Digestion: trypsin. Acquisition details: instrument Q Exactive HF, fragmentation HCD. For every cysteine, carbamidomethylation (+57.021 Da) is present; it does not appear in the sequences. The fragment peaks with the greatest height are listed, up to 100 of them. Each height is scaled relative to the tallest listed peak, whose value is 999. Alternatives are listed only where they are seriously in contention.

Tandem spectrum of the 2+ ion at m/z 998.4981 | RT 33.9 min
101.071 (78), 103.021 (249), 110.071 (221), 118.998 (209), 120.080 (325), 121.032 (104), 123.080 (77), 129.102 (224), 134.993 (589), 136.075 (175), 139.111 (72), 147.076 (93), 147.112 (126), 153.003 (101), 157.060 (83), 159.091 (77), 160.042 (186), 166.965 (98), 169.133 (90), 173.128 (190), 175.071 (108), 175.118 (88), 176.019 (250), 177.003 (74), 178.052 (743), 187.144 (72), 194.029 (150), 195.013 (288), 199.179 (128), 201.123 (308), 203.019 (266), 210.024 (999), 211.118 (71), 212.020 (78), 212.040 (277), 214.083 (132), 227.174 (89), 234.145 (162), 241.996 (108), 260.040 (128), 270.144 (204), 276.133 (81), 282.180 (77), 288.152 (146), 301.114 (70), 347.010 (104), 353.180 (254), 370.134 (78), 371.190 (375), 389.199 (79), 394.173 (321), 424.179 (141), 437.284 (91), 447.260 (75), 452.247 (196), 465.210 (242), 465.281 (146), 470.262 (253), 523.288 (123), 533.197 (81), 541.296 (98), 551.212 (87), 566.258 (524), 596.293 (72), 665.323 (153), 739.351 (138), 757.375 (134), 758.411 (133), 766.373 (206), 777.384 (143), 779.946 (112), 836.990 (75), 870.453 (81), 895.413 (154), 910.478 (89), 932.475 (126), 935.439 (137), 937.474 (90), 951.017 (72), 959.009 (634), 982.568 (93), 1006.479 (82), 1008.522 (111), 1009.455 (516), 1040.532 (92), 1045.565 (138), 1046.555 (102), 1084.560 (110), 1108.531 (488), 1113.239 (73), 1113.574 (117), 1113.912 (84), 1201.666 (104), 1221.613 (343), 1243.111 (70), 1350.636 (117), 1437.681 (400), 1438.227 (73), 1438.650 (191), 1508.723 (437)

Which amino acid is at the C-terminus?
Residue: lysine (K).

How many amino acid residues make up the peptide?
19 residues.

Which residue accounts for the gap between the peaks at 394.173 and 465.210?
Gap of 71.037 observed, consistent with residue mass 71.037 for alanine (A).

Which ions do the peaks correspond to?
147.112  y1 +K
234.145  y2 +S
394.173  y3 +C
465.210  y4 +A
566.258  y5 +T
665.323  y6 +V
766.373  y7 +T
895.413  y8 +E
1009.455  y9 +N
1108.531  y10 +V
1221.613  y11 +L
1350.636  y12 +E
1437.681  y13 +S
1508.723  y14 +A
201.123  b2 +SL
288.152  b3 +S
389.199  b4 +T
129.102  y1-H2O
270.144  b3-H2O
371.190  b4-H2O
470.262  b5-H2O
541.296  b6-H2O
757.375  b8-H2O
870.453  b9-H2O
1084.560  b11-NH3
173.128  a2

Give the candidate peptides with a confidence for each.
* SLSTVASELVNETVTACSK, almost certain